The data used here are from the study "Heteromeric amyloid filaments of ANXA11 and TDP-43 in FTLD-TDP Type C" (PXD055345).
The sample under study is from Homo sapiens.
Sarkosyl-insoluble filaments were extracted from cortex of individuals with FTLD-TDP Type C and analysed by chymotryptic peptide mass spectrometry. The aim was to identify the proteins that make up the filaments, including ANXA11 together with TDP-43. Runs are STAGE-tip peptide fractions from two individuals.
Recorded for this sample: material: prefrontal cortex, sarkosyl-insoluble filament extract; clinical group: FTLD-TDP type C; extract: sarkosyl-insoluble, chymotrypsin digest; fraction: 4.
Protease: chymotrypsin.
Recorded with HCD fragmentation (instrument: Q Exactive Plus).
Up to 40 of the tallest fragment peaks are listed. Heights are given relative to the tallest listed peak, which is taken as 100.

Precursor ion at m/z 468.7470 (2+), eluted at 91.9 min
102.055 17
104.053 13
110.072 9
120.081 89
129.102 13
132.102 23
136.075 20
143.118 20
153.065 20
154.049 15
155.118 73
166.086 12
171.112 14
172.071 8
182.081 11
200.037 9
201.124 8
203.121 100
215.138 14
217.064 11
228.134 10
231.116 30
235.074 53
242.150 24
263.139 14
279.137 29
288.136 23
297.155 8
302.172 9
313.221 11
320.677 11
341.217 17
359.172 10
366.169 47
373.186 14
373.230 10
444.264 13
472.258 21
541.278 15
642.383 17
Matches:
  VMGIAVSM[Oxidation]L [very high]
Formula: C40H73N9O12S2 | Calculated mass: 935.4820 Da | Matched intensity: 43% | Backbone bonds with an ion: 6 of 8 | From protein: Mitochondrial carrier homolog 1 (MTCH1, Q9NZJ7) | Location: 316-324 | Precursor neutral mass: 935.479 Da
Interpreted peaks:
132.102,y1
279.137,y2
366.169,y3
231.116,b2
288.136,b3
472.258,b5
215.138,y2-CH4SO
302.172,y3-CH4SO
642.383,y7-CH4SO
203.121,a2
444.264,a5
242.150,GIA internal
341.217,GIAV internal
104.053,Imm-M